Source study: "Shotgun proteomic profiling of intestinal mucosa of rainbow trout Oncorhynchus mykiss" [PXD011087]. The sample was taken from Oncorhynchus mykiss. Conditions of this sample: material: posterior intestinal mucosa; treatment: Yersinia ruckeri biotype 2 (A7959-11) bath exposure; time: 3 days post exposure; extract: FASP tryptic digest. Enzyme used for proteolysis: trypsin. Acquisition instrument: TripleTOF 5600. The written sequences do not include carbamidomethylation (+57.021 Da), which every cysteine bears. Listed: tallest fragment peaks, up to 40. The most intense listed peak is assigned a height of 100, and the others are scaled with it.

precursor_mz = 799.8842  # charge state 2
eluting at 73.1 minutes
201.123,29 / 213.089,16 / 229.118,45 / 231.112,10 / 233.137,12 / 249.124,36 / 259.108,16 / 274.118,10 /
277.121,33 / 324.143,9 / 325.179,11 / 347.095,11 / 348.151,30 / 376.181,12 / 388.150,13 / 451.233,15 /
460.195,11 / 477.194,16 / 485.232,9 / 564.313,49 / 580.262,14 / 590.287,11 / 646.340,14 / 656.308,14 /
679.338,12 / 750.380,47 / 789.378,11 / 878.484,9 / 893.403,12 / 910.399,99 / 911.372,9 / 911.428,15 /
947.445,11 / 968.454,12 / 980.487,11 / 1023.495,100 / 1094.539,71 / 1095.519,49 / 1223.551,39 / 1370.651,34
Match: VEFEALCADLFER
Estimated confidence: 0.99
Molecular formula: C71H107N17O23S
Monoisotopic mass: 1597.7446 Da
Precursor error: +5.8 ppm
Backbone bonds with an ion: 9 of 12
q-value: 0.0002
Observed mass: 1597.754 Da
Annotation: 1023.50: y(8); 910.40: y(7); 1094.54: y(9); 564.31: y(4); 750.38: y(6); 229.12: b(2); 1223.55: y(10); 1370.65: y(11); 201.12: a(2); 477.19: internal-EFEA; 451.23: y(3); 679.34: y(5); 376.18: b(3)